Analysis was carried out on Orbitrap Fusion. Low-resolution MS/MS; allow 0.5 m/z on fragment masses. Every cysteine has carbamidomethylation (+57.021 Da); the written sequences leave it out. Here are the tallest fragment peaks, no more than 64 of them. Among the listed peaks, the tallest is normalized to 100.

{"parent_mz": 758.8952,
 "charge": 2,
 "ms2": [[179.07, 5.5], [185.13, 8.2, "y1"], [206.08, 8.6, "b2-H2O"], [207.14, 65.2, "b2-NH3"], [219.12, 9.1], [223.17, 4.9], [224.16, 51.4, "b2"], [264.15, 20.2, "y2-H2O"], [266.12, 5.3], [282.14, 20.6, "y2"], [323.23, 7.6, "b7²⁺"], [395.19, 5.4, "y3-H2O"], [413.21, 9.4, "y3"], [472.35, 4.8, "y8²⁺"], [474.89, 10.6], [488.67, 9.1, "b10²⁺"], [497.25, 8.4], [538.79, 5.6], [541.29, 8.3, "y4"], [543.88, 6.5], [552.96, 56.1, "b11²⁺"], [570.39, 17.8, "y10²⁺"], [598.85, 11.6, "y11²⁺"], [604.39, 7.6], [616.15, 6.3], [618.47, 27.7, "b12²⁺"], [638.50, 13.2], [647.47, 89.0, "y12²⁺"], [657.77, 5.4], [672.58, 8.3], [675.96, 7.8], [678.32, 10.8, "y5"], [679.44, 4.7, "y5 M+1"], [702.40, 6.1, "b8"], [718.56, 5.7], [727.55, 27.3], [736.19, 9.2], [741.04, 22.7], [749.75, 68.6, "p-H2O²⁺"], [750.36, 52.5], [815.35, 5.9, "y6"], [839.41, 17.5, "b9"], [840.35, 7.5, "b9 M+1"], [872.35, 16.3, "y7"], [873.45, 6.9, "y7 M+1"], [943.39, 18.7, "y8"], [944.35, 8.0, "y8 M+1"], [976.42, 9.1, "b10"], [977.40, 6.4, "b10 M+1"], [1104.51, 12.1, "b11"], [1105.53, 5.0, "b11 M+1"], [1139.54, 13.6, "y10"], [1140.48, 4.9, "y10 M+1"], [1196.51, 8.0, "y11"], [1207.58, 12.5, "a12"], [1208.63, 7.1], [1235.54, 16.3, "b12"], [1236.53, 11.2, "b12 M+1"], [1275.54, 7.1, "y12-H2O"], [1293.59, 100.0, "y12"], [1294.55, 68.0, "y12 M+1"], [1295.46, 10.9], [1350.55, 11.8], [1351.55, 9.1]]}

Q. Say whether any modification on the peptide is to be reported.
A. Yes. Mods: a heavy SILAC label on R2 and a heavy SILAC label on R14.

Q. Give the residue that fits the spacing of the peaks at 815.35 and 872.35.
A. The separation is 57.00, consistent with glycine (G) at residue mass 57.02.

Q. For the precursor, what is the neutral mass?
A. 1515.776 Da, where the mass equals 2 times (m/z − 1.00728).

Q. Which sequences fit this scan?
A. GR(+10.01)PGPVAGHHQMPR(+10.01), probability 0.99

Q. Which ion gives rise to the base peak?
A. Assignment for m/z 1293.59: y12, i.e. the last 12 residues (PGPVAGHHQMPR), charge 1+.

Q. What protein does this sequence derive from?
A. Protein transport protein Sec31A (SEC31A, O94979), residues 812 to 825.

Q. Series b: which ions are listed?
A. b2, b7, b8, b9, b10, b11 and b12.

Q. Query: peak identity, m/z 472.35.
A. Ion y8²⁺ is the peak at m/z 472.35: the last 8 residues (AGHHQMPR), charge 2+.